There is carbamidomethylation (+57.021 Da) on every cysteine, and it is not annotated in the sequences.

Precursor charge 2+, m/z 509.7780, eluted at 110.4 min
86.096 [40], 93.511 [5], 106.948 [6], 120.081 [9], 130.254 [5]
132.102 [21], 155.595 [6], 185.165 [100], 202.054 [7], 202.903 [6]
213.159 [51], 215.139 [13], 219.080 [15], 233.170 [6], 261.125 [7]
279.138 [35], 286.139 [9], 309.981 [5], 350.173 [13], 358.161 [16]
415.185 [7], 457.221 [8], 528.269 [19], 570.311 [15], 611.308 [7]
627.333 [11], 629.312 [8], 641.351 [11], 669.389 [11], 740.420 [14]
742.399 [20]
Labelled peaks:
132.10  y1 +L
279.14  y2 +M(ox)
350.17  y3 +A
213.16  b2 +VI
570.31  b5 +LED
669.39  b6 +V
740.42  b7 +A
215.14  y2-CH4SO
261.13  y2-H2O
629.31  y6-CH4SO
742.40  y7-CH4SO
185.17  a2
219.08  int AM(ox)
286.14  int DVA
358.16  int LED
415.19  int EDVA
86.10  Imm-L/I
Best hit: VILEDVAM(ox)L (0.99)
PTMs: oxidation on M8
Calculated mass: 1017.5416 Da
Backbone bonds with an ion: 5 of 8
Organism: Homo sapiens
Observed mass: 1017.541 Da
Cleavage: one end was not made by the enzyme
Stretches of unproven order: V1-I2, L3-D5

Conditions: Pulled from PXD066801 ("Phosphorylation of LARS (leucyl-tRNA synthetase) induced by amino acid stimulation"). The sample was taken from Homo sapiens. Sample details: strain: HEK293T; material: cells; genotype: overexpression of FLAG-tagged LARS; extract: anti-FLAG affinity purification, in-gel digest of LARS band. Proteins were proteolysed with trypsin. The mass spectrometer used for acquisition was Orbitrap Eclipse.